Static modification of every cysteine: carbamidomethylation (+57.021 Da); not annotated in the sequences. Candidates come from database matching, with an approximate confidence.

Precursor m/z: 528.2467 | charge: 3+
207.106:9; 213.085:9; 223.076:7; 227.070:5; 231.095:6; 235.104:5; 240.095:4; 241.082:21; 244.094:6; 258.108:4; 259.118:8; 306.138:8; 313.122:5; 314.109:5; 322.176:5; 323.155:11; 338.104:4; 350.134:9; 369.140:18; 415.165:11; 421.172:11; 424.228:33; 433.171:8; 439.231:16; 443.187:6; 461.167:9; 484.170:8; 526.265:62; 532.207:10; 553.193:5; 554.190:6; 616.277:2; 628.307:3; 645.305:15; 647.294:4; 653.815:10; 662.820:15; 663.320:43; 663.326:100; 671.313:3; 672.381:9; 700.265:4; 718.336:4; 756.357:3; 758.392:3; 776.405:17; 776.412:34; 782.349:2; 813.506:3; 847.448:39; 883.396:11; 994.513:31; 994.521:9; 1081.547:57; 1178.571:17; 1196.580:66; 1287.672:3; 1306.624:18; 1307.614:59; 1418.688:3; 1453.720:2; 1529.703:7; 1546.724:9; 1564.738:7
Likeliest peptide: EEQDSFAIHSYTR
How sure: firm
PTMs: none; Calculated mass: 1581.7059 Da; Error: +7.8 ppm; Matched intensity: 63%; Backbone bonds with an ion: 9 of 12; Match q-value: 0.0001; Source protein: Acetyl-CoA acetyltransferase A, mitochondrial (acat1-a, Q6NU46); Observed mass: 1581.718 Da
Ions assigned: 231.095: a2, 241.082: b2-H2O, 244.094: int QD, 258.108: int EQ, 323.155: y5-H2O²⁺, 350.134: int DSF, 369.140: b3-H2O, 421.172: int DSFA, 424.228: y7²⁺, 439.231: y3, 484.170: b4-H2O, 526.265: y4, 645.305: y5-H2O, 653.815: y11-H2O²⁺, 662.820: y11²⁺, 663.320: y5, 718.336: y12-H2O²⁺, 758.392: y6-H2O, 776.405: y6, 847.448: y7, 994.513: y8, 1081.547: y9, 1178.571: y10-H2O, 1196.580: y10, 1306.624: y11-H2O, 1307.614: y11-NH3

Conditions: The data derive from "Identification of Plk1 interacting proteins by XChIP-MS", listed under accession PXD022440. Organism(s): Xenopus laevis. Sample details: material: chromatin immunoprecipitate from sperm nuclei replicated in egg extract; extract: formaldehyde cross-linked chromatin immunoprecipitation, in-gel tryptic digest. enzyme=trypsin. The instrument used was TripleTOF 4600.